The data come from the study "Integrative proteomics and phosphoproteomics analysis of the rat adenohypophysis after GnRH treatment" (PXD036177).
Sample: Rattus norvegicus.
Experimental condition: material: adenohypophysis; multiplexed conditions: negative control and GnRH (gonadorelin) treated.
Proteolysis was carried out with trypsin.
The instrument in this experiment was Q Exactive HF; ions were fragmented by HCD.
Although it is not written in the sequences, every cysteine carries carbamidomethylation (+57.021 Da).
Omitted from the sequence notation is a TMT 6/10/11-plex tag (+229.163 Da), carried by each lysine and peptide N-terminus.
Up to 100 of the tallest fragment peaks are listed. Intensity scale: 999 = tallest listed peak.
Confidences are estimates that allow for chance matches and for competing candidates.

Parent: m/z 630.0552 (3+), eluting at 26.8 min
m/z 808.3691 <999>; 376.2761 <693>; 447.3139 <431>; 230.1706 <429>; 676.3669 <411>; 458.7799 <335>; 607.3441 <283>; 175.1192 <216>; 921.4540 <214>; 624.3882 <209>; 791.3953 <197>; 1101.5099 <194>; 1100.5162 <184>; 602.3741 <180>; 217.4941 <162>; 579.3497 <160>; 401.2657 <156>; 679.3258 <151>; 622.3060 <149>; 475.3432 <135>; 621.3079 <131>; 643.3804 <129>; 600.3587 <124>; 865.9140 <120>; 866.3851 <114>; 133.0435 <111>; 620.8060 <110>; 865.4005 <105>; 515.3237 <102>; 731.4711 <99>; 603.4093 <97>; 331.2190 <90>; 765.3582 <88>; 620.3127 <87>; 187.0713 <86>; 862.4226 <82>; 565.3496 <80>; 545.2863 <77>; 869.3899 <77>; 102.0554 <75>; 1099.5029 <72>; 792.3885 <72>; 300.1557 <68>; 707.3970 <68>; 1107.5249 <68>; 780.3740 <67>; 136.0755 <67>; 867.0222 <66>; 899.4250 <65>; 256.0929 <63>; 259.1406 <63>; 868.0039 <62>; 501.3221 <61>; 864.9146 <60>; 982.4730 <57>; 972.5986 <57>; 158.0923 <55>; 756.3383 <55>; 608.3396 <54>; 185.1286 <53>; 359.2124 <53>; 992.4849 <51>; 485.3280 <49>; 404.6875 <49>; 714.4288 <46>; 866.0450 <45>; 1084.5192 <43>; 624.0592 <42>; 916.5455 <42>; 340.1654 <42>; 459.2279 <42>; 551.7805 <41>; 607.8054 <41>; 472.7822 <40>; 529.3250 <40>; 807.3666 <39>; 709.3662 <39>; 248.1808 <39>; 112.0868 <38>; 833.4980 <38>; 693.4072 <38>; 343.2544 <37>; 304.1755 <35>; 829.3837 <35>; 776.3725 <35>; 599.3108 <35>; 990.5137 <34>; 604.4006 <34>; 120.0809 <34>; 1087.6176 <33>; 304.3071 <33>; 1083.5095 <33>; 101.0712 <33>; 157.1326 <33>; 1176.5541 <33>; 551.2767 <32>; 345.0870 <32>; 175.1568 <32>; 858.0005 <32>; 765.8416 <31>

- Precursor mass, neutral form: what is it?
  1887.144 Da, i.e. (m/z − 1.00728) × 3.

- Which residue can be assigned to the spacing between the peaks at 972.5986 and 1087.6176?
  gap=115.0190; residue=aspartate (D); residue mass=115.0269

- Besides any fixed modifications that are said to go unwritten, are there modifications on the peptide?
  No modification to report.

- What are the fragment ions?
  101.07 (immonium Q); 230.17 (intact tag); 376.28 (y1); 401.27 (b3²⁺); 458.78 (b4²⁺); 475.34 (y2); 515.32 (b5²⁺); 579.35 (b6²⁺); 603.41 (y3); 624.06 (parent-H2O³⁺); 624.39 (parent-NH3³⁺); 643.38 (b7²⁺); 707.40 (b8²⁺); 714.43 (y4-NH3); 731.47 (y4); 916.55 (b4); 972.60 (y6); 1087.62 (y7)

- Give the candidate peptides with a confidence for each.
  KVDDLQQQVK
ID confidence: near certain, 99%